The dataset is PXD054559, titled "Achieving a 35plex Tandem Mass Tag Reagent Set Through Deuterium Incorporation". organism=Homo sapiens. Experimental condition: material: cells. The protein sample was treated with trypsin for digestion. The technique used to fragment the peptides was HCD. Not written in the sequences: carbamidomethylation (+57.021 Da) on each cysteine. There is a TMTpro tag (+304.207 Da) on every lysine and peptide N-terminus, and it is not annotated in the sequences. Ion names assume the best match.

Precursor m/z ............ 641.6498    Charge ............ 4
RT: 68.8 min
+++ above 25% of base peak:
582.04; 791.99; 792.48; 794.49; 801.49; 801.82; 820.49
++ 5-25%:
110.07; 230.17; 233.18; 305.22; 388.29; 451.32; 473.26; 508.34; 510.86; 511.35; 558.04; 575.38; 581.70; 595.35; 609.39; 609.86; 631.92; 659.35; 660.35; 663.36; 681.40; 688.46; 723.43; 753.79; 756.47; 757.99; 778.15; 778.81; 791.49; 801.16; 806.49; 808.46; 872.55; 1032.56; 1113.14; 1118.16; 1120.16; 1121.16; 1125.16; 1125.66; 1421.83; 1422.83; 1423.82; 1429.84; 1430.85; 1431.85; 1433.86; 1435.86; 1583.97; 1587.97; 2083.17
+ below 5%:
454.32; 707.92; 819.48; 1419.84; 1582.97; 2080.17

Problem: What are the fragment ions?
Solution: 451.32 = y1 +K | 508.34 = y2 +G | 609.39 = y3 +T | 723.43 = y4 +N | 820.49 = y5 +P | 1032.56 = y7 +PD | 707.92 = y10²⁺ +LLR | 454.32 = b3²⁺ +GKI | 510.86 = b4²⁺ +L | 575.38 = b5²⁺ +E | 631.92 = b6²⁺ +L | 688.46 = b7²⁺ +L | 511.35 = b8³⁺ +R | 872.55 = b10²⁺ +PD | 582.04 = b10³⁺ | 757.99 = b8-NH3²⁺ | 305.22 = whole tag

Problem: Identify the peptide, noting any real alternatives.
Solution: GKILELLRPDPNTGK
Confidence: 0.99
Competing matches: nothing close

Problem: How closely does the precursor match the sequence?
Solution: The error is +0.9 ppm, given a calculated m/z of 641.6492.